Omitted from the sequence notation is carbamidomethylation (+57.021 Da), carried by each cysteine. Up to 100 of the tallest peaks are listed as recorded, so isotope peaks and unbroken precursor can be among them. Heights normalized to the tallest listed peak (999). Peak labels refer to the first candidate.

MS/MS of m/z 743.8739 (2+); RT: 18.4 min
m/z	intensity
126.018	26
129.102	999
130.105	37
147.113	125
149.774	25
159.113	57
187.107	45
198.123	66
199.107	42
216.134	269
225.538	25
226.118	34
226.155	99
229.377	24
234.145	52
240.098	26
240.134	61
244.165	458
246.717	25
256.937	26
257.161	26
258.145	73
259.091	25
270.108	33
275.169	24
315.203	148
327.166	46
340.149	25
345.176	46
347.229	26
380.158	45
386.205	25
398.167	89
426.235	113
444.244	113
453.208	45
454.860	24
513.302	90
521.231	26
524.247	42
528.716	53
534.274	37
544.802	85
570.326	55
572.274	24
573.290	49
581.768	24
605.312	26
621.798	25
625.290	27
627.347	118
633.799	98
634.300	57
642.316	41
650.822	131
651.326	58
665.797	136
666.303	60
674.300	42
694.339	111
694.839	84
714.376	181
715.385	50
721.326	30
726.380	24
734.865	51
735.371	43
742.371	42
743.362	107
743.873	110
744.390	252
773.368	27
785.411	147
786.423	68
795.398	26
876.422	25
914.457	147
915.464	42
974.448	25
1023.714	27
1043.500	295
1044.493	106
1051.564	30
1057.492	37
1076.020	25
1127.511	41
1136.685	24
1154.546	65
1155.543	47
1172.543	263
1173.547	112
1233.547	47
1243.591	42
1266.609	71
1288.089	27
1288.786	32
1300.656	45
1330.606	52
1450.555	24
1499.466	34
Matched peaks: 147.11 y1, 244.17 y2, 513.30 y5, 570.33 y6, 627.35 y7, 714.38 y8, 785.41 y9, 914.46 y10, 1043.50 y11, 650.82 y13^2, 694.34 y14^2, 187.11 b2, 315.20 b3, 444.24 b4, 573.29 b5, 773.37 b7, 974.45 b10, 1172.54 b12, 1243.59 b13, 129.10 y1-18, 226.16 y2-18, 642.32 y13-17^2, 426.24 b4-18, 159.11 a2, 734.87 precursor-18^2, 743.87 precursor^2, 198.12 internal SK-18, 199.11 internal PT, 216.13 internal SK, 258.15 internal KQ(deam), 259.09 internal Q(deam)E, 327.17 internal GPTA, 345.18 internal SKQ(deam), 130.11 y1-18 isotope, 651.33 y13^2 isotope, 694.84 y14^2 isotope, 715.39 y8 isotope, 735.37 precursor-18^2 isotope, 915.46 y10 isotope, 1173.55 b12 isotope
Assignment: VSKQ(deam)EEASGGPTAPK (0.99)
Calculated monoisotopic mass: 1485.7311 Da
Backbone bonds with an ion: 13 of 14
Organism: Homo sapiens
Order not fixed by the main ion series: P11-T12

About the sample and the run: Species of origin: Homo sapiens. The sample: clinical group: histologically normal; time: adult; material: platelets; extract: SDS-PAGE gel protein fractionation; method: gel fractionation, LTQ Orbitrap Elite; fraction: 12. The proteins underwent trypsin digestion. Acquired with HCD fragmentation.